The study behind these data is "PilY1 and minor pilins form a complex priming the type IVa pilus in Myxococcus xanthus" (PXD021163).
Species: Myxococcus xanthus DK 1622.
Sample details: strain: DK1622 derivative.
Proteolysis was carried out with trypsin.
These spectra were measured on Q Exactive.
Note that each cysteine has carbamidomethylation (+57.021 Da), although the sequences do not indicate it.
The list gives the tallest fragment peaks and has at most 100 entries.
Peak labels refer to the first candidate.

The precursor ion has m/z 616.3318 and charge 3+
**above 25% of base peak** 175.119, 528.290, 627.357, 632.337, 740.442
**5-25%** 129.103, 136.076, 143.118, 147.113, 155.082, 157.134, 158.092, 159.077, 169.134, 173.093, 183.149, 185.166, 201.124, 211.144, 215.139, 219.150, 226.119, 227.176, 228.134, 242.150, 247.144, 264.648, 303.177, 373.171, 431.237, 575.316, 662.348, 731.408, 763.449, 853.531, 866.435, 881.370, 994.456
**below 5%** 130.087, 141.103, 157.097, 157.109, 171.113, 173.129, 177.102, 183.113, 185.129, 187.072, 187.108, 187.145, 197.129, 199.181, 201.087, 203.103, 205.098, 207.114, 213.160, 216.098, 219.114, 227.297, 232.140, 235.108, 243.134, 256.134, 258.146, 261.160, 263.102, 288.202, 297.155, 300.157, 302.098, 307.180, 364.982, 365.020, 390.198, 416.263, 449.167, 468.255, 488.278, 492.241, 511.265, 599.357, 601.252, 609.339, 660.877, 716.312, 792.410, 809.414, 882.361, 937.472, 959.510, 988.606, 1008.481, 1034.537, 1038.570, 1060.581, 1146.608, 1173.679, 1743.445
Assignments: 157.11: y(1)-H2O, 158.09: y(1)-NH3, 159.08: DA-CO internal, 169.13: VP-CO internal, 175.12: y(1), 185.17: IV-CO internal, 187.07: DA internal, 197.13: VP internal, 199.18: LL-CO internal, 213.16: IV internal, 215.14: EL-CO internal, 219.15: a(2), 226.12: PQ internal, 227.18: LL internal, 232.14: y(2), 235.11: FD-CO internal, 243.13: EL internal, 247.14: b(2), 256.13: y(5)-NH3²⁺, 263.10: FD internal, 264.65: y(5)²⁺, 297.16: PQA internal, 300.16: GEL internal, 302.10: DAD internal, 303.18: y(3), 431.24: y(4), 449.17: FDAD internal, 511.27: y(5)-NH3, 528.29: y(5), 627.36: y(6), 740.44: y(7), 792.41: y(15)-NH3²⁺, 853.53: y(8), 881.37: b(8), 994.46: b(9)
Peptide matches:
#1 VFFDADGELLIVPQAGR [90%]
Formula: C85H131N21O25 | Error: +6.0 ppm | Cleavages seen: 10 of 16 | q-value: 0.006 | Source protein: Homogentisate 1,2-dioxygenase (hmgA, Q1D8L9) | Location: 150-166 | Precursor neutral mass: 1845.974 Da
Looks chimeric with: IQVEHPVTELVTGVDLVSEQIR, 4+, precursor 616.09. Ions: 242.15: b(2), 288.20: y(2), 416.26: y(3), 632.34: y(5), 731.41: y(6), 959.51: y(8)